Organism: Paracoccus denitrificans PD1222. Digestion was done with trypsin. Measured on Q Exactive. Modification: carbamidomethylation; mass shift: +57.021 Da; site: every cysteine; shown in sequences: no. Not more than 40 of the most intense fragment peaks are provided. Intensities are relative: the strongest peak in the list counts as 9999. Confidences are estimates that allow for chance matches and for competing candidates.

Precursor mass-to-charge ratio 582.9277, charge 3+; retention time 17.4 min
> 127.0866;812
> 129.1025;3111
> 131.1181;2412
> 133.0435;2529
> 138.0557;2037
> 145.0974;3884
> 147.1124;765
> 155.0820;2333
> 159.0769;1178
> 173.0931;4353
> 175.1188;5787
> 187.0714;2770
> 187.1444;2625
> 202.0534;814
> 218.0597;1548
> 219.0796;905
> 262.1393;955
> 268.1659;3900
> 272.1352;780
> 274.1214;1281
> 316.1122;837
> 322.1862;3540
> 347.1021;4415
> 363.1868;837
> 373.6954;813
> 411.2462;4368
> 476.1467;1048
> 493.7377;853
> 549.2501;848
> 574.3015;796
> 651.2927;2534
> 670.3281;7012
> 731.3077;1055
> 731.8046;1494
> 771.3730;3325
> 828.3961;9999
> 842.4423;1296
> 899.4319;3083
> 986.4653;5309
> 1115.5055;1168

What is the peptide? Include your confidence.
ATLCGEESAGTGSDHVR (prob. 99%)

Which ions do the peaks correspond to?
133.0435 -> imm. C(cam), 145.0974 -> a2, 155.0820 -> b2-H2O, 159.0769 -> int. SA, 173.0931 -> b2, 175.1188 -> y1, 187.0714 -> int. GE, 218.0597 -> int. CG, 268.1659 -> b3-H2O, 274.1214 -> int. LC, 316.1122 -> int. GEE, 347.1021 -> int. CGE, 411.2462 -> y3, 476.1467 -> int. CGEE, 493.7377 -> y10^2, 549.2501 -> y11-H2O^2, 651.2927 -> y13^2, 670.3281 -> y6, 731.3077 -> y14^2, 731.8046 -> y14^2+i, 771.3730 -> y7, 828.3961 -> y8, 899.4319 -> y9, 986.4653 -> y10, 1115.5055 -> y11

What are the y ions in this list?
y1, y3, y6, y7, y8, y9, y10, y11, y13 and y14.

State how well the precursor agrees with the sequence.
The m/z calculates to 582.9286, so the error is -1.5 ppm.

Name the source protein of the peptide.
phosphoglucomutase (alpha-D-glucose-1,6-bisphosphate-dependent) (Pden_4423, A1BAE3), residues 358 to 374.

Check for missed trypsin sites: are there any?
Count: 0.